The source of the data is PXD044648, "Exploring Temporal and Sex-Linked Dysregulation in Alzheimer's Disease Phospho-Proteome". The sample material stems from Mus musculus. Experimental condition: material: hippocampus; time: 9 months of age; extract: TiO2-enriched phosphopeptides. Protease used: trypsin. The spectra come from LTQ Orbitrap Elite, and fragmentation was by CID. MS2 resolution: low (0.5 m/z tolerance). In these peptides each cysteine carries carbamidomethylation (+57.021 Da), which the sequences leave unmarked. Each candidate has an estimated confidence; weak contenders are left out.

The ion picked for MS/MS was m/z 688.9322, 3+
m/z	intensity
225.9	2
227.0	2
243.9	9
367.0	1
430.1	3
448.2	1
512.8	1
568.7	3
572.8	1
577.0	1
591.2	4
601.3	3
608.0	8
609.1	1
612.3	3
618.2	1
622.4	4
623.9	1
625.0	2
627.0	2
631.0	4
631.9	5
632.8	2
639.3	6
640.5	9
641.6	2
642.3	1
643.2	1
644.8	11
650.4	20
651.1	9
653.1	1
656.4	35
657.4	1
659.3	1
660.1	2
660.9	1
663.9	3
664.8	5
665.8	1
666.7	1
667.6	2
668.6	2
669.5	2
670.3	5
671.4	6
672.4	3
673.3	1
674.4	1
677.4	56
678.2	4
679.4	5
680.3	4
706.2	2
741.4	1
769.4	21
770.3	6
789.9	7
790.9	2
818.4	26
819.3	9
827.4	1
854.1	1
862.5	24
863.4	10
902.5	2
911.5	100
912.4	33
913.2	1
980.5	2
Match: DQWGS(ph)EEEEEAGGYRDK, confident
Mods: phosphorylation on S5; Formula: C82H118N23O38P; Theoretical neutral mass: 2063.7746 Da; Mass error: +0.1 ppm; Explained intensity: 50%; Taxon: Mus musculus; Residues whose order the peaks leave open: S5-E10, A11-K17
Annotated peaks: 430.1 [b3], 601.3 [b10-H3PO4^2+], 644.8 [y16-H2O^3+], 650.4 [b10^2+], 651.1 [y16^3+], 656.4 [parent-H3PO4^3+], 769.4 [y14-H3PO4^2+], 789.9 [y13^2+], 818.4 [y14^2+], 862.5 [y15-H3PO4^2+], 911.5 [y15^2+]